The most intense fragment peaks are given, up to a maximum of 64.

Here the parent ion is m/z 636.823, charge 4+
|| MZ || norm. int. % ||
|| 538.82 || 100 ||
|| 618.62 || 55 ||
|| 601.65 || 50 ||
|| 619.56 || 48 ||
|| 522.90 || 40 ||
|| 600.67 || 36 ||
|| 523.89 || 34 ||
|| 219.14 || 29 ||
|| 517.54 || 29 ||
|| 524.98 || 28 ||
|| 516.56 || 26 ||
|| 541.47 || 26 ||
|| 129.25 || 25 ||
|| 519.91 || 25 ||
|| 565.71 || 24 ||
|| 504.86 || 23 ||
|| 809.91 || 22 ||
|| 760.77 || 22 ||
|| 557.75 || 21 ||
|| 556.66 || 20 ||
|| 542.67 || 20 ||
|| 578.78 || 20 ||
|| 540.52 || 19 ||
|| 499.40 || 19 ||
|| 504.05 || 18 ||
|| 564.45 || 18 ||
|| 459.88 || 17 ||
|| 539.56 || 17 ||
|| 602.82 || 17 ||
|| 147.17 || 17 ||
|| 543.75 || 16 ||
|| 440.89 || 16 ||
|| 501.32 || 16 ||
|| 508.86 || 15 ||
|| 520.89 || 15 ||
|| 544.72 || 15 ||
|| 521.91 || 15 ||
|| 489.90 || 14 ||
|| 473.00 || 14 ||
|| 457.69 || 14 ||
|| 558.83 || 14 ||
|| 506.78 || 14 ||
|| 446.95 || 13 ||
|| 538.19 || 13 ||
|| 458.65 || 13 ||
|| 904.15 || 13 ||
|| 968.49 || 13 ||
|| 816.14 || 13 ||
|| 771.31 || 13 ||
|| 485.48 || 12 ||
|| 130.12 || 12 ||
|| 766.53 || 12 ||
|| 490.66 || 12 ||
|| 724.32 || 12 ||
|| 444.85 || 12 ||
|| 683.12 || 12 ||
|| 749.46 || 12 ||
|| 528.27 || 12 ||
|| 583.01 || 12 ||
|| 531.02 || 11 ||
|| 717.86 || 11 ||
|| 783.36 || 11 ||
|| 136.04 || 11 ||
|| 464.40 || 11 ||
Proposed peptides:
1. VFESM(+15.99)QQLSNKKNTDEEIFIK	0.98
Theoretical neutral mass: 2543.2578 Da
Share of listed intensity explained: 14%
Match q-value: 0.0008
Neutral mass: 2543.263 Da
Order not shown by the fragments: V1-Q6, Q7-L8, S9-N10, K12-I20
Ions assigned: y1 (147.17), a2 (219.14), y13 3+ (522.90), y10 2+ (618.62), y11 2+ (683.12), y13 2+ (783.36), y15 2+ (904.15)

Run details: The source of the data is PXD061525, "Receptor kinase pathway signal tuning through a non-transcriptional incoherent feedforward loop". The sample derives from Arabidopsis thaliana. Proteins were cut into peptides with trypsin. Measured on Orbitrap Fusion. Fragment masses are of low resolution, good to about 0.5 m/z.